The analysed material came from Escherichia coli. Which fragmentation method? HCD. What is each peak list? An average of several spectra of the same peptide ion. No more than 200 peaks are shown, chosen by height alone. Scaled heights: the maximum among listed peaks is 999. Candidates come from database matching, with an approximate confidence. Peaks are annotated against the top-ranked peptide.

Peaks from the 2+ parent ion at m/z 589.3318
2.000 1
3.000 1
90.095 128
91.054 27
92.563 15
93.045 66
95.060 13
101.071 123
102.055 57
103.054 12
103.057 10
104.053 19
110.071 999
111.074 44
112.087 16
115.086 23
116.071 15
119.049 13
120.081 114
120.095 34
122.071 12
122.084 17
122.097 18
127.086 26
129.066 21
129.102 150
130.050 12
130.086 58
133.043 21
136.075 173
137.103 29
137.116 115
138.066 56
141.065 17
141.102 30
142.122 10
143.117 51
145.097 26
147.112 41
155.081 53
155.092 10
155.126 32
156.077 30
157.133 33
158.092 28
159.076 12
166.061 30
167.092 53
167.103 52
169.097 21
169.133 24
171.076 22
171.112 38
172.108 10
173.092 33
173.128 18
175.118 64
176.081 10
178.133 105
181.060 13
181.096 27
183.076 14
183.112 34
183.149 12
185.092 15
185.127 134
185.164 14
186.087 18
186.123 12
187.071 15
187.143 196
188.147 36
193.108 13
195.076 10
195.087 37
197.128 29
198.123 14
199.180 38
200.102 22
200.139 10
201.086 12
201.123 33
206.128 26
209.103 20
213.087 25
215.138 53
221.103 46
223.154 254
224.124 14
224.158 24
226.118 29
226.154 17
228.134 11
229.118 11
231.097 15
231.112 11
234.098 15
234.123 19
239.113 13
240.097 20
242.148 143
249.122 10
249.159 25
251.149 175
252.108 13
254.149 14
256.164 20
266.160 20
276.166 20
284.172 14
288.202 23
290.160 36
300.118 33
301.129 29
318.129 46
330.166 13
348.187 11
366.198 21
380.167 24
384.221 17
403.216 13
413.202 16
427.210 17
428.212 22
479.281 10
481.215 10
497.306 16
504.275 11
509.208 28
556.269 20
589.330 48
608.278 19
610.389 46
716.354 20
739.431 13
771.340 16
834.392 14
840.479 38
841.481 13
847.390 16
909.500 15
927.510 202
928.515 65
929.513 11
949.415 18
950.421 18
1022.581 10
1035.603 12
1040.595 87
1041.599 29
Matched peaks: {"101.071": "immonium Q", "102.055": "immonium E", "103.057": "immonium E 13C", "110.071": "immonium H", "111.074": "immonium H 13C", "185.127": "y1", "223.154": "a2", "224.158": "a2 13C", "251.149": "b2", "256.164": "y2", "300.118": "int(STE-H2O)", "318.129": "int(STE)", "384.221": "y3", "497.306": "y4", "589.330": "precursor^2", "610.389": "y5", "739.431": "y6", "840.479": "y7", "841.481": "y7 13C", "909.500": "y8-H2O", "927.510": "y8", "928.515": "y8 13C", "929.513": "y8 13C2", "1022.581": "y9-H2O", "1040.595": "y9", "1041.599": "y9 13C"}
Putative IDs:
  HLSTEIIQAR(+10.01) (near certain, 99%)
Mods: a heavy SILAC label on R10
Intensity explained: 40%
Backbone bonds with an ion: 9 of 9
Stretches of unproven order: none